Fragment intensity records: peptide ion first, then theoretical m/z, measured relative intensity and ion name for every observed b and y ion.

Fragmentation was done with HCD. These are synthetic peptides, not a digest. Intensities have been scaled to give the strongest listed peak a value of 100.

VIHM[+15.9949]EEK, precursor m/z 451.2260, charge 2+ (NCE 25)
147.113 7 y1
213.160 31 b2
276.155 11 y2
345.150 88 y5++
350.219 9 b3
401.692 14 y6++
626.297 10 b5
689.292 100 y5
755.339 8 b6
802.376 10 y6

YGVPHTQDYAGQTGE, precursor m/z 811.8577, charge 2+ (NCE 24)
148.060 32 y1
205.082 24 y2
221.092 19 b2
306.130 100 y3
320.160 11 b3
434.188 11 y4
491.210 27 y5
562.247 15 y6
652.281 17 y12++
659.297 25 b12++
701.815 11 y13++
709.820 98 b13++
725.310 10 y7
738.331 33 b14++
898.405 13 b8
1061.469 56 b9
1132.506 94 b10
1189.527 32 b11
1303.555 22 y12
1317.586 93 b12

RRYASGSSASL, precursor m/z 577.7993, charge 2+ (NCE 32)
132.102 5 y1
219.134 14 y2
290.171 1 y3
313.210 1 b2
317.675 1 b5++
346.185 1 b6++
389.701 2 b7++
433.217 5 b8++
468.736 10 b9++
512.252 17 b10++
521.257 100 y6
547.310 1 b4
936.465 2 b9
998.490 1 y10

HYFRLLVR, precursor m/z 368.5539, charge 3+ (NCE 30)
175.119 18 y1
274.187 6 y2
301.130 9 b2
302.653 5 b4++
328.732 2 y5++
359.195 2 b5++
387.271 10 y3
402.266 25 y6++
415.737 4 b6++
448.198 2 b3
483.798 100 y7++
500.355 11 y4
717.383 1 b5
830.467 1 b6

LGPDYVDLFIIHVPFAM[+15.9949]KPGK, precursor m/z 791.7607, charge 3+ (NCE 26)
147.113 3 y1
171.113 7 b2
268.166 5 b3
301.187 13 y3
383.193 16 b4
429.282 2 y4
446.241 12 y8++
495.776 4 y9++
546.256 13 b5
564.305 13 y10++
576.317 3 y5
620.847 5 y11++
645.324 9 b6
677.389 6 y12++
692.369 25 b12++
741.903 21 b13++
750.923 13 y13++
760.351 3 b7
794.423 2 y7
807.465 14 y14++
864.979 50 y15++
873.435 5 b8
891.476 100 y8
914.513 53 y16++
973.000 6 b17++
990.544 15 y9
996.045 35 y17++
1020.504 4 b9
1053.558 27 y18++
1102.085 19 y19++
1127.603 9 y10
1130.595 21 y20++
1133.588 5 b10
1240.687 3 y11
1246.672 4 b11
1353.771 3 y12

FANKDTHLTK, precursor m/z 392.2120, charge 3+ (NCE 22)
147.113 16 y1
219.113 17 b2
248.160 5 y2
249.655 9 y4++
300.179 100 y5++
361.245 18 y3
407.696 7 b7++
421.740 14 y7++
461.251 7 b4
464.238 10 b8++
478.762 58 y8++
514.280 67 y9++
576.278 41 b5
599.351 3 y5
714.378 8 y6